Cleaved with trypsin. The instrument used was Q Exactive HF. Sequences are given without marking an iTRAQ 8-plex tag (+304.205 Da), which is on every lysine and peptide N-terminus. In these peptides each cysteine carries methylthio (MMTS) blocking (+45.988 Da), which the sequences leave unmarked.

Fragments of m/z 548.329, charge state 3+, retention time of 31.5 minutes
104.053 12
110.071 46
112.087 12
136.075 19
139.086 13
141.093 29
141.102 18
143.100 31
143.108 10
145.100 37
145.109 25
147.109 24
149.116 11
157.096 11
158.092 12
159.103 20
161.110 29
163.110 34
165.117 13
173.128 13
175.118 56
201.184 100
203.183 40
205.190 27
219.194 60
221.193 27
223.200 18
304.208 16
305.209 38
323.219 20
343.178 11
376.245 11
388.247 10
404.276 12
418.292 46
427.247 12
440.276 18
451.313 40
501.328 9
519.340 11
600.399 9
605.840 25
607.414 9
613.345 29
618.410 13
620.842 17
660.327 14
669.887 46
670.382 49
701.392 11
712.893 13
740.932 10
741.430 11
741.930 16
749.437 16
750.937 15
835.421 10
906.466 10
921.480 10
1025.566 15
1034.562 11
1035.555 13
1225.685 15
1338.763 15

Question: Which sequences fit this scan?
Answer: ITVMTADRK
How sure: 99%

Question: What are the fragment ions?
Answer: 104.053 [imm. M]; 112.087 [imm. R-NH3]; 304.208 [y2^2]; 305.209 [whole tag]; 418.292 [b1]; 451.313 [y1]; 501.328 [b2-H2O]; 519.340 [b2]; 600.399 [b3-H2O]; 607.414 [y2]; 613.345 [y8^2]; 618.410 [b3]; 749.437 [b4]; 1025.566 [y6]; 1225.685 [y8]

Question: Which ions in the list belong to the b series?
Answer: b1, b2, b3 and b4.